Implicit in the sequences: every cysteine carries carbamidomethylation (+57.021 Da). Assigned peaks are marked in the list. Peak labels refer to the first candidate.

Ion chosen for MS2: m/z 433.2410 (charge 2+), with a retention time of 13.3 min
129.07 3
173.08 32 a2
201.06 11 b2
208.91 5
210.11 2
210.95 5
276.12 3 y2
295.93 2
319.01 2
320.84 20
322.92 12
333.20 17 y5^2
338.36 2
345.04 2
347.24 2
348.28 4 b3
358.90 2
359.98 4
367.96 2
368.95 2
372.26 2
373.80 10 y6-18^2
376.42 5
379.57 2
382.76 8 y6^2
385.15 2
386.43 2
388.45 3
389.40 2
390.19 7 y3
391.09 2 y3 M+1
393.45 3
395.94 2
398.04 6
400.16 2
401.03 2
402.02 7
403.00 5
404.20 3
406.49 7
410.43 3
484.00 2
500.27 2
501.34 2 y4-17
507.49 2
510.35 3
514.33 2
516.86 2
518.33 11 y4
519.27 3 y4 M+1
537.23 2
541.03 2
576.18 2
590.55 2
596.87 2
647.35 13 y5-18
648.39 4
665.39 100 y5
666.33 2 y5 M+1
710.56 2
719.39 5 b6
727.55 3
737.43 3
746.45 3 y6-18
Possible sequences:
  TVFKNEK (0.99)
Modifications: none
Calculated mass: 864.4705 Da
Matched intensity: 59%
Bonds covered: 6 of 6
Precursor neutral mass: 864.467 Da

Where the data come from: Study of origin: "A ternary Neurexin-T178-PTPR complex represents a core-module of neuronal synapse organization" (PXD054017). Species listed for the study: Mus musculus and Rattus norvegicus. Brain or neuron membrane fractions solubilized in CL-91, affinity-purified, run briefly on SDS-PAGE, lanes cut in two sections, in-gel trypsin digest; nanoLC C18, acetic acid/acetonitrile gradient, Orbitrap Elite (CID top10) or Q Exactive HF-X (HCD top25), positive mode. Sample details: material: brain membrane fraction; treatment: affinity purification with anti-CAC1A; method: Orbitrap Elite, CID top10. Protein digestion was performed with trypsin. MS2 fragmentation method: CID. Fragment m/z values are accurate only to about 0.5.